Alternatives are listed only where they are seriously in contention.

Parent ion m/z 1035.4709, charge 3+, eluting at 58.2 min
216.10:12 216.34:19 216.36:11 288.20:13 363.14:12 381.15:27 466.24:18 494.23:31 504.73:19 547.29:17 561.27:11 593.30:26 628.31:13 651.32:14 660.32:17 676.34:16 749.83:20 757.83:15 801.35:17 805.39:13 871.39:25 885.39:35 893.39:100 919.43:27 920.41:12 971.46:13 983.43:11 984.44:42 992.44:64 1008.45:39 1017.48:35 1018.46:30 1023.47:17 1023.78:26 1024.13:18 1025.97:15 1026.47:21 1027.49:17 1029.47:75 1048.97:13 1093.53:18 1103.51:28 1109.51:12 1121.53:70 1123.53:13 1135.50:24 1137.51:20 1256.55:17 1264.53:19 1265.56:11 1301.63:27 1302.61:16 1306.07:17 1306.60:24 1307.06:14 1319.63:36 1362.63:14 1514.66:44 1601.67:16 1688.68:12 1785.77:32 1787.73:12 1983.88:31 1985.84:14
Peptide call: EGGHIVYDHLPTPSSPH(ox)ESENEEC(cam)VRI
ID confidence: fair, 65%
Alternatives: EGGHIVYDHLPTPSSP(ox)HESENEEC(cam)VRI [speculative, 10%]; another sequence or form [speculative, 25%]
Same sequence; the site is what is uncertain.
Peak identities, taking the likeliest candidate: 216.10: a3, 288.20: y2, 363.14: b4-18, 381.15: b4, 466.24: a5, 494.23: b5, 504.73: b9^2, 547.29: y4, 561.27: b10^2, 593.30: b6, 651.32: b12-18^2, 660.32: b12^2, 676.34: y5, 757.83: y12^2, 801.35: y13^2, 805.39: y6, 871.39: b8, 893.39: y15^2, 919.43: y7, 983.43: y17-18^2, 992.44: y17^2, 1008.45: b9, 1029.47: parent-18^3, 1048.97: y18^2, 1103.51: b10-18, 1121.53: b10, 1135.50: y9, 1256.55: y21^2, 1264.53: y10, 1301.63: b12-18, 1306.07: y22^2, 1319.63: b12, 1362.63: y23^2, 1514.66: y12, 1601.67: y13, 1785.77: y15, 1983.88: y17

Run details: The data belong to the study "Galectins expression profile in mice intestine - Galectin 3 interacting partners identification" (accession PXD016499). The sample analysed here came from Mus musculus. The study asks whether glycolipid- and galectin-driven (GL-Lect) endocytosis operates in mouse intestinal enterocytes. Galectins in jejunum enterocyte lysates were enriched with lactose beads and identified by MS. His-tagged galectin-3 bound to jejunum (versus PBS alone) was pulled down with Ni-NTA to identify its binding partners. Jejunum enterocyte lysates (Triton X-100/NP40); lactose-agarose pull-down with on-bead trypsin/LysC digestion, or Gal3-His Ni-NTA pull-down, SDS-PAGE band, in-gel digestion, StageTip desalting; nanoLC-MS/MS on Q Exactive HF-X or Orbitrap Fusion. Conditions of this sample: strain: C57BL/6; material: jejunum enterocytes. The digestion used trypsin. Fragmentation by HCD.